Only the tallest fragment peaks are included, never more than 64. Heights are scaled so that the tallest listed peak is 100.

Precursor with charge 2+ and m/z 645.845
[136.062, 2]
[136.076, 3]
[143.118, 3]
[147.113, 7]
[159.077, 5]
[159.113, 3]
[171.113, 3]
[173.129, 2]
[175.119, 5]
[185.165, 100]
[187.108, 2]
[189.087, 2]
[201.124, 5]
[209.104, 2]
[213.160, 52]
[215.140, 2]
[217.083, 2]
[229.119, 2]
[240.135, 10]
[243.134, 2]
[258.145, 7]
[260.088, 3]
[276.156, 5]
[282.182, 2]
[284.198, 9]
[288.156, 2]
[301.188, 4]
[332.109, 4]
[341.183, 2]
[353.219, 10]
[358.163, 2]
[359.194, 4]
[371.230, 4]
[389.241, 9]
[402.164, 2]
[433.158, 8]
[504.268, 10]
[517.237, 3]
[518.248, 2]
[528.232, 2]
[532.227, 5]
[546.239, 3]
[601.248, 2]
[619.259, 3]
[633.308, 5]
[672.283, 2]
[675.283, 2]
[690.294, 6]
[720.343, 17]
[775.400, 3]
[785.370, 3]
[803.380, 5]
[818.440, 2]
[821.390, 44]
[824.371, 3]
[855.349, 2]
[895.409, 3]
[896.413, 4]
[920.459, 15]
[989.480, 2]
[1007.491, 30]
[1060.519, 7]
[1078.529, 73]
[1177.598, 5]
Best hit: LVASVTSEDLEK
Probability: 0.99
Alternatives: none close
Calculated monoisotopic mass: 1289.6715 Da | Matched intensity: 85% | Bonds covered: 11 of 11 | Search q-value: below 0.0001 | Organism: Danio rerio | Observed mass: 1289.675 Da
Fragment ions: int VA-CO at 143.118, y1+ at 147.113, int AS at 159.077, int SV-CO at 159.113, int VA at 171.113, int VT-CO at 173.129, a2+ at 185.165, int SV at 187.108, int TS at 189.087, int VT at 201.124, b2+ at 213.160, int LE-CO at 215.140, int SE at 217.083, int DL at 229.119, int LE at 243.134, y2-H2O+ at 258.145, y2+ at 276.156, b3+ at 284.198, int SVT at 288.156, int SED at 332.109, b4-H2O+ at 353.219, int EDL at 358.163, int ASVT at 359.194, b4+ at 371.230, y3+ at 389.241, int TSED at 433.158, y4+ at 504.268, y5+ at 633.308, y6+ at 720.343, y7-H2O+ at 803.380, y7+ at 821.390, y8+ at 920.459, y9-H2O+ at 989.480, y9+ at 1007.491, y10-H2O+ at 1060.519, y10+ at 1078.529, y11+ at 1177.598

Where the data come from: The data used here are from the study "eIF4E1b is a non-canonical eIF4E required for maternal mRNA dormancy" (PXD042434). The material is from Danio rerio. Peptides were produced with trypsin as the protease. The fragments were produced by HCD.